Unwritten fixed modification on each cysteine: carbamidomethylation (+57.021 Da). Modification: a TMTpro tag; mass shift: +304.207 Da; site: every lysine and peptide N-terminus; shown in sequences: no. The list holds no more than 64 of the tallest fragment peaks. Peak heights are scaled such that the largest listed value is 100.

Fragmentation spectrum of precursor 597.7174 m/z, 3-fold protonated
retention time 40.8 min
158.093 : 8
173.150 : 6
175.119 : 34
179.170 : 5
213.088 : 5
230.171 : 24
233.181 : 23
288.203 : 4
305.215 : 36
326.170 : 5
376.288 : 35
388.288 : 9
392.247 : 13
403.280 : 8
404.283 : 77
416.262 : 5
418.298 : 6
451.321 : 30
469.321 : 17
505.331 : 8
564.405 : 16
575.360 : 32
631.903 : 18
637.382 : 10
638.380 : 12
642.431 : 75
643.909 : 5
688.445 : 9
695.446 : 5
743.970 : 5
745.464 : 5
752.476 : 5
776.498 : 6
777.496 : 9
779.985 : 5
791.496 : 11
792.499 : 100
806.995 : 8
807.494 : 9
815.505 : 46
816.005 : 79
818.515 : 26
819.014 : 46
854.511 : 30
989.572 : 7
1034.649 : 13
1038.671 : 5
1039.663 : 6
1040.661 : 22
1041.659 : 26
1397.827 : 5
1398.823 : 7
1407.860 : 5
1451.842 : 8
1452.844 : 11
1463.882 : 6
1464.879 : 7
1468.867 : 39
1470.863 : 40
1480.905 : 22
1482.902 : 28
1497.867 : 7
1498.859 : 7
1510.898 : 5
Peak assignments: y1 +R = 175.119, y2 +L = 288.203, y3 +Q = 416.262, y5 +LI = 642.431, y7 +PD = 854.511, y8 2+ +K = 643.909, b1 +S = 392.247, b2 +I = 505.331, b3 2+ +K = 469.321, b5 2+ +PD = 575.360, b6 2+ +L = 631.903, b7 2+ +I = 688.445, b8 2+ +Q = 752.476, y1-NH3 = 158.093, PDL internal = 326.170, intact tag = 305.215
Possible sequences:
* SIKPDLIQLR	confident, 99%
Modified residues: only the fixed ones
Elemental formula: C69[13C]14H145N17[15N]4O21
Error: +1.6 ppm
Matched intensity: 25%
Backbone bonds with an ion: 8 of 9
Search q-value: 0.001
Neutral mass: 1790.130 Da
Peptide ends: one end was not made by the enzyme
Residues whose order the peaks leave open: P4-D5

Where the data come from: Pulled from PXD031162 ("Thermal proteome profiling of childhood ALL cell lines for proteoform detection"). Organism: Homo sapiens. Recorded for this sample: material: cells; health: childhood B cell precursor acute lymphoblastic leukemia; extract: soluble protein after heat treatment; fraction: 56. Digested with trypsin. These are HCD spectra acquired on Q Exactive HF.